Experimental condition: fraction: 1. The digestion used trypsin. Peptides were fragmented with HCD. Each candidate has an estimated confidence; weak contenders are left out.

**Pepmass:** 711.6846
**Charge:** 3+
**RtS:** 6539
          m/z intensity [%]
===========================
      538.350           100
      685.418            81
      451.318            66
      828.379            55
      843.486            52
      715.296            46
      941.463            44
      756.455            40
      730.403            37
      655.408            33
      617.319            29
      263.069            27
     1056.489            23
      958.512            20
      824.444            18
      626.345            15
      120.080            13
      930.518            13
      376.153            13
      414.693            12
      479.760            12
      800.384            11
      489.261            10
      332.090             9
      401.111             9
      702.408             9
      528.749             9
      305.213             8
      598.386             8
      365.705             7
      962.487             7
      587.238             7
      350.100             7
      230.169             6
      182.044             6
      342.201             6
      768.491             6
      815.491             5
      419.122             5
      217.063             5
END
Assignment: (tmtpro)-S(ph)DQLLDM(ox)SSAFSK(tmtpro)
Conf.: 98%
Chemical formula: C76[13C]14H148N17[15N]4O33PS
Precursor mass error: -1.8 ppm
Intensity explained: 81%
Cleavages seen: 11 of 12
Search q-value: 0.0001
Neutral mass: 2132.032 Da
Order not fixed by the main ion series: S1-D2
Assigned peaks: 451.318 is y1, 538.350 is y2, 685.418 is y3, 756.455 is y4, 843.486 is y5, 930.518 is y6, 587.238 is b2, 715.296 is b3, 828.379 is b4, 941.463 is b5, 1056.489 is b6, 489.261 is b2-98, 617.319 is b3-98, 730.403 is b4-98, 958.512 is b6-98, 800.384 is a4, 263.069 is DM(ox) internal, 332.090 is DM(ox)S-18 internal, 342.201 is LLD internal, 350.100 is DM(ox)S internal, 376.153 is LDM(ox) internal, 120.080 is imm(F), 305.213 is intact tag